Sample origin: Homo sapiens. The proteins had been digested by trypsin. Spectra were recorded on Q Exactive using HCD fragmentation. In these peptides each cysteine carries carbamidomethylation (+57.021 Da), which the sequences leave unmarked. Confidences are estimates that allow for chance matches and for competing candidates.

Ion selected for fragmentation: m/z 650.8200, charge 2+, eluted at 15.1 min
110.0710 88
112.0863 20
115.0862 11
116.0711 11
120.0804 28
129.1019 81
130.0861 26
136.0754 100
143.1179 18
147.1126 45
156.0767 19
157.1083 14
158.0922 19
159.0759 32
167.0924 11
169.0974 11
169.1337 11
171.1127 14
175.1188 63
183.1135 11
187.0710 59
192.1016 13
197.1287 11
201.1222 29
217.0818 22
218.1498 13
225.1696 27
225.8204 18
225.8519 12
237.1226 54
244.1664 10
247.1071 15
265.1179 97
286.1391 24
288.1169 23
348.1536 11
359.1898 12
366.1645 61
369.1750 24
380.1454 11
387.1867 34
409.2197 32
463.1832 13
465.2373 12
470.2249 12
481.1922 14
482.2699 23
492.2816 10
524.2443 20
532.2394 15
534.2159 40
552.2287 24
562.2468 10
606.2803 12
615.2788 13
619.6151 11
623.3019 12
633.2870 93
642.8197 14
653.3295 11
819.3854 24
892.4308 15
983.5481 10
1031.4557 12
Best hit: RLPDAHSDYAR
ID confidence: secure, 99%
Alternatives: nothing close
Modifications: none
Formula: C55H85N19O18
Precursor mass error: -5.0 ppm
Explained intensity: 30%
Cleavages seen: 5 of 10
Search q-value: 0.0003
Protein match: RNA-binding protein 14 (RBM14, Q96PK6)
Organism: Homo sapiens
Fragment assignments: [(110.0710, "immonium H"), (112.0863, "immonium R-NH3"), (136.0754, "immonium Y"), (157.1083, "y1-H2O"), (158.0922, "y1-NH3"), (175.1188, "y1"), (366.1645, "y6-NH3++"), (409.2197, "y3"), (465.2373, "b4-NH3"), (482.2699, "b4"), (524.2443, "y4"), (819.3854, "y7"), (892.4308, "b8"), (1031.4557, "y9")]